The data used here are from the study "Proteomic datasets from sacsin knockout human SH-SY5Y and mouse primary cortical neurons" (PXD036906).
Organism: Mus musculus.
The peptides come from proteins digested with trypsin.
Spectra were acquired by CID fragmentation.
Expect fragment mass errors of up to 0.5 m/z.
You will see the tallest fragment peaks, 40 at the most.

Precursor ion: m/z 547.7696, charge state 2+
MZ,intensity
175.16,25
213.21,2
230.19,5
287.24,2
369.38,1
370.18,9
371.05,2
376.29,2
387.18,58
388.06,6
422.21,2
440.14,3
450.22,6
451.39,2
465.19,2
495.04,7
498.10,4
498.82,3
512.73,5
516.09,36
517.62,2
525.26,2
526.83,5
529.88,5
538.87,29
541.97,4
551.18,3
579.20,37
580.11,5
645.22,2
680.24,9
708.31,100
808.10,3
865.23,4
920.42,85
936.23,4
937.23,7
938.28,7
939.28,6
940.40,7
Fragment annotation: {"175.16": "y1+", "387.18": "y3+", "516.09": "y4+", "450.22": "b2+", "579.20": "b3+", "708.31": "b4+", "920.42": "b6+", "370.18": "y3-NH3+", "422.21": "a2+", "551.18": "a3+", "680.24": "a4+", "538.87": "parent-H2O++", "371.05": "y3-NH3+ iso1", "388.06": "y3+ iso1", "451.39": "b2+ iso1", "580.11": "b3+ iso1"}
Best match: [+229.1629]-GYEEPDR
Match probability: 0.99
Close rivals: none found
Molecular formula: C44[13C]4H72N11[15N]O17
Calculated monoisotopic mass: 1093.5243 Da
Intensity explained: 82%
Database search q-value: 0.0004
From protein: Transferrin receptor protein 1 (Tfrc, Q62351)
Order not fixed by the main ion series: G1-Y2, P5-D6